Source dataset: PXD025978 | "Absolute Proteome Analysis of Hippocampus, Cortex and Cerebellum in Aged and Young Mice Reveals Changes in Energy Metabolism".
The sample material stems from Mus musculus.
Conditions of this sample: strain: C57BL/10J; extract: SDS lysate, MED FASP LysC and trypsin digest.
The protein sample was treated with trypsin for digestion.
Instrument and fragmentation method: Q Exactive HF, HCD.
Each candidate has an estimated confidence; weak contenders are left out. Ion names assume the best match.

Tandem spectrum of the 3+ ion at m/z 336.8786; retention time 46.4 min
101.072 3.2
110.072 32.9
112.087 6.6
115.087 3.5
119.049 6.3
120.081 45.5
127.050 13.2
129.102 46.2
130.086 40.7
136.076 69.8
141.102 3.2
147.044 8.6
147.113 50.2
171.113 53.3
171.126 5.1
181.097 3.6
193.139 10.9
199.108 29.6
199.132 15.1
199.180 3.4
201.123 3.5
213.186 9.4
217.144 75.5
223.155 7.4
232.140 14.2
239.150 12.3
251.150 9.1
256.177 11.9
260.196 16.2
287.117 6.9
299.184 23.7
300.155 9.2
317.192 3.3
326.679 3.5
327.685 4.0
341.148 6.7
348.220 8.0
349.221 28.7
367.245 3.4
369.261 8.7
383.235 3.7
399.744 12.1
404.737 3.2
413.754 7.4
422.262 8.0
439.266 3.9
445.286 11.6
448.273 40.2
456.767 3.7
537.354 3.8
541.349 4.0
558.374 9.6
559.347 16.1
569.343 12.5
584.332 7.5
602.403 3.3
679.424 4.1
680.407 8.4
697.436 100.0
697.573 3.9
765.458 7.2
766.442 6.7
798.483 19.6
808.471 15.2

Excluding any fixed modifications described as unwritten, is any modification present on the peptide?
No reportable modification.

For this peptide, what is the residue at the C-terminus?
Lysine [K].

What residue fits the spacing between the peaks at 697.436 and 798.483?
Delta = 101.047; match: threonine (T) (residue mass 101.048).

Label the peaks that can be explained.
y1 +K 147.113
y6 697.436
y6++ 349.221
y7 +T 798.483
y7++ 399.744
y8++ +P 448.273
y8+++ 299.184
y1-H2O 129.102
y1-NH3 130.086
y6-H2O 679.424
y6-NH3 680.407
y8-H2O++ 439.266
internal PRL 367.245
immonium R-NH3 112.087

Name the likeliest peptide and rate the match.
#1 IPTPRLPSK	very likely, 95%
Probably co-isolated: VRLPALHIAARK (4+), giving b2 256.177, b3 369.261, y4 445.286, b5 537.354, y5 558.374